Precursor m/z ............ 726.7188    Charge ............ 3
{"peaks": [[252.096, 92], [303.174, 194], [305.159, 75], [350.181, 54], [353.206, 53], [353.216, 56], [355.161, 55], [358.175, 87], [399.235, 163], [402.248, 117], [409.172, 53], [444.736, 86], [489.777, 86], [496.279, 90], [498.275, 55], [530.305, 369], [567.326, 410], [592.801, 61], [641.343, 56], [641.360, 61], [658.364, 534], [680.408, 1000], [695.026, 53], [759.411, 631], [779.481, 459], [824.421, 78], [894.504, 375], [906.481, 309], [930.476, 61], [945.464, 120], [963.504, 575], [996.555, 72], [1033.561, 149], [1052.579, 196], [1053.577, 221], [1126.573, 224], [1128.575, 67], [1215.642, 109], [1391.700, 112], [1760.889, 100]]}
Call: KAQAPALVDTGYGFTQQVQR 0.99
Chemical formula: C96H152N28O30
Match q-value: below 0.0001
From protein: Signal peptidase I (CCNA_01629, A0A0H3C8K1)
Residues: 139-158
Taxon: Caulobacter vibrioides
Measured neutral mass: 2177.135 Da
Matched peaks:
| m/z | ion |
|---|---|
| 303.174 | y2 |
| 402.248 | y3 |
| 530.305 | y4 |
| 658.364 | y5 |
| 759.411 | y6 |
| 906.481 | y7 |
| 963.504 | y8 |
| 1126.573 | y9 |
| 399.235 | b4 |
| 567.326 | b6 |
| 680.408 | b7 |
| 779.481 | b8 |
| 894.504 | b9 |
| 498.275 | b10++ |
| 1052.579 | b11 |
| 1215.642 | b12 |
| 641.343 | y5-NH3 |
| 444.736 | y7-H2O++ |
| 353.216 | int. APAL |
| 358.175 | int. TQQ |
| 496.279 | int. PALVD |
| 1053.577 | b11 13C |

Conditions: The sample derives from Caulobacter vibrioides NA1000. Experimental condition: strain: NA1000; material: whole cells. The peptides result from digestion with trypsin. Instrument for these spectra: timsTOF Pro.